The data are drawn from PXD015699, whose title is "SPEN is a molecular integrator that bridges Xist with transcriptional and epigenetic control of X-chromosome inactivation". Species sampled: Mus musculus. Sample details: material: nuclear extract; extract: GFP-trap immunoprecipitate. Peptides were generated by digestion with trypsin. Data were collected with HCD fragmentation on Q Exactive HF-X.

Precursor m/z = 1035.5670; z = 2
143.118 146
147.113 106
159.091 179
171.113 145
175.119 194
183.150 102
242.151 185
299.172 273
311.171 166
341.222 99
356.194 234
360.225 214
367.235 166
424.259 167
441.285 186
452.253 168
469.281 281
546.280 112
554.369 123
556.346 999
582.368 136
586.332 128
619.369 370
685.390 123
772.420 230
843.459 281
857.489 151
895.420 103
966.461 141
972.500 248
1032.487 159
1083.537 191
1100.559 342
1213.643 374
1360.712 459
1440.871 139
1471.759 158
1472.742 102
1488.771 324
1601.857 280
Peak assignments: 143.12: a2; 147.11: y1; 171.11: b2; 242.15: internal IQ; 299.17: b3; 311.17: internal PVN; 356.19: b4; 360.23: y3; 441.29: y4-18; 452.25: b5-17; 469.28: b5; 556.35: y5; 685.39: y6; 772.42: y7; 843.46: y8; 857.49: b8; 972.50: y9; 1083.54: y10-17; 1100.56: y10; 1213.64: y11; 1360.71: y12; 1488.77: y13; 1601.86: y14
First choice: GIQGLLQFIQEASEPVNVK [very high, 99%]
Formula: C93H152N24O29
Theoretical neutral mass: 2069.1157 Da
Share of listed intensity explained: 70%
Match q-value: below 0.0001
Precursor neutral mass: 2069.119 Da